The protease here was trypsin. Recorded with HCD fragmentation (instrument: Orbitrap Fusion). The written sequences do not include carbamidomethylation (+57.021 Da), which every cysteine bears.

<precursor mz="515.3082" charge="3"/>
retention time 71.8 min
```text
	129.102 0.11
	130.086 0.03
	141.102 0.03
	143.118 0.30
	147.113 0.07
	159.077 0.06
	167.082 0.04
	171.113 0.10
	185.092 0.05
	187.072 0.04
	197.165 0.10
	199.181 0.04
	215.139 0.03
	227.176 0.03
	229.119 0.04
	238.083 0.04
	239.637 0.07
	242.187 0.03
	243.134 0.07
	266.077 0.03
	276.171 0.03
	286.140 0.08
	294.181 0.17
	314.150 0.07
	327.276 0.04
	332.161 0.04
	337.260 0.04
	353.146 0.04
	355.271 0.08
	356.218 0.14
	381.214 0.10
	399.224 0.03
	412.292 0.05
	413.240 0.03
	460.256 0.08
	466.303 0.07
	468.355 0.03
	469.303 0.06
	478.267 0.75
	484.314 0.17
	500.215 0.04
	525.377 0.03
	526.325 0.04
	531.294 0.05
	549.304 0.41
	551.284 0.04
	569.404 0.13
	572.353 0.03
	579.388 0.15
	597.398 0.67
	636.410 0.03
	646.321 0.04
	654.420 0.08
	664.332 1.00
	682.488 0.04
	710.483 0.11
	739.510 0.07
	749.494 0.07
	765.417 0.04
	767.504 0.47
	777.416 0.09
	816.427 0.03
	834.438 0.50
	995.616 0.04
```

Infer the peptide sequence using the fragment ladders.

Neutral precursor mass: 1542.903 Da, from m/z 515.3082 at charge 3+.

For the y series, read from the C-terminus and start from water plus a proton (19.018):
y1 147.113: +128.095 = K
y2 294.181: +147.068 = F
y3 381.214: +87.033 = S
y4 478.267: +97.053 = P
y5 549.304: +71.037 = A
y6 664.332: +115.028 = D
y7 777.416: +113.084 = L/I
y8 834.438: +57.022 = G
Last y -> MH+ (whole peptide): 709.47 = a gap that this step does not resolve

b-ion ladder, read starting at the N-terminus, from a single proton (1.007):
b2 242.187: +241.180 = a mass that would fit K + L/I
b3 355.271: +113.084 = L/I
b4 484.314: +129.043 = E
b5 597.398: +113.084 = L/I
b6 710.483: +113.085 = L/I
b7 767.504: +57.021 = G
b9 995.616: +228.112 = a mass that would fit D + L/I, or E + V, or M + P

Result: (241.180 Da)LELLGLDAPSFK, incomplete where a mass is shown. Mass does not tell L from I, so L stands for either.

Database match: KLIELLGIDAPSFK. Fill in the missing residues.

- KL: calculated 241.179, observed 241.180
Peptide mass: 1542.902 Da (calculated).

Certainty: 99%
Marked peaks: 664.332 (y6), 478.267 (y4), 597.398 (b5), 834.438 (y8), 767.504 (b7), 549.304 (y5), 143.118 (int(LG-28)), 294.181 (y2), 484.314 (b4), 579.388 (b5-18), 356.218 (int(LIE)), 569.404 (a5), 129.102 (y1-18), 710.483 (b6), 171.113 (int(LG)), 381.214 (y3), 777.416 (y7), 286.140 (int(GID)), 460.256 (y4-18), 355.271 (b3), 749.494 (b7-18), 466.303 (b4-18), 739.510 (a7), 243.134 (int(IE)), 239.637 (y4(2+)), 147.113 (y1), 314.150 (int(PSF-18)), 159.077 (int(DA-28)), 469.303 (int(LIEL)), 185.092 (int(PS)), 531.294 (y5-18), 229.119 (int(ID)), 646.321 (y6-18), 995.616 (b9), 332.161 (int(PSF)), 167.082 (int(PS-18)), 327.276 (a3), 199.181 (int(LI-28)), 682.488 (a6), 337.260 (b3-18), 187.072 (int(DA)), 413.240 (int(ELLG)), 227.176 (int(LI)), 816.427 (y8-18), 242.187 (b2), 276.171 (y2-18), 130.086 (y1-17), 399.224 (int(LGID)), 215.139 (int(IE-28))